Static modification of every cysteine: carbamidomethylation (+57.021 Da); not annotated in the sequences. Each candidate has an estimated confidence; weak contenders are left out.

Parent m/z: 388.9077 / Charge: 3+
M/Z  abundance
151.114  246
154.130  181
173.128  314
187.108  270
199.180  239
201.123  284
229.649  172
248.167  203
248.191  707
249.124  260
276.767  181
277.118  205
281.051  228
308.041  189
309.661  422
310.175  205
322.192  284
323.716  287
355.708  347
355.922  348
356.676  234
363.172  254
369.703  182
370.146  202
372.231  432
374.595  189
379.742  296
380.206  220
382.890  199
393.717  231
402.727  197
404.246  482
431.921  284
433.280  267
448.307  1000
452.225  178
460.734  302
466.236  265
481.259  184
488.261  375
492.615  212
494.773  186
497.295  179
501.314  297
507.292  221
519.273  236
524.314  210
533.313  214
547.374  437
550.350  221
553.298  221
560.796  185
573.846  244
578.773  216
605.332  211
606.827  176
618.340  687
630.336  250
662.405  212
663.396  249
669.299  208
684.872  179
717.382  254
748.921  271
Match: VK(+4)GDVDVSLPK(+4)
Estimated probability: 0.99
Other contenders: none close
Chemical formula: C51H81[2H]8N13O17; Theoretical neutral mass: 1163.7002 Da; Error: +1.0 ppm; Intensity explained: 26%; Cleavages seen: 6 of 10; Source protein: Neuroblast differentiation-associated protein AHNAK (AHNAK, Q09666); Precursor neutral mass: 1163.701 Da; Residues whose order the peaks leave open: V1-D4, P10-K11
Peak labels:
m/z 248.191: y2
m/z 372.231: y7-H2O++
m/z 393.717: b8-H2O++
m/z 402.727: b8++
m/z 404.246: b4
m/z 448.307: y4
m/z 524.314: y10-H2O++
m/z 547.374: y5
m/z 618.340: b6
m/z 662.405: y6

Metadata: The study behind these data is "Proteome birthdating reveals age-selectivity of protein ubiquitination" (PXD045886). Sampled organism(s): Homo sapiens. Conditions of this sample: treatment: vehicle (DMSO). Protein cleavage by trypsin. The peptide ions were fragmented by HCD; the mass spectrometer was Orbitrap Fusion Lumos.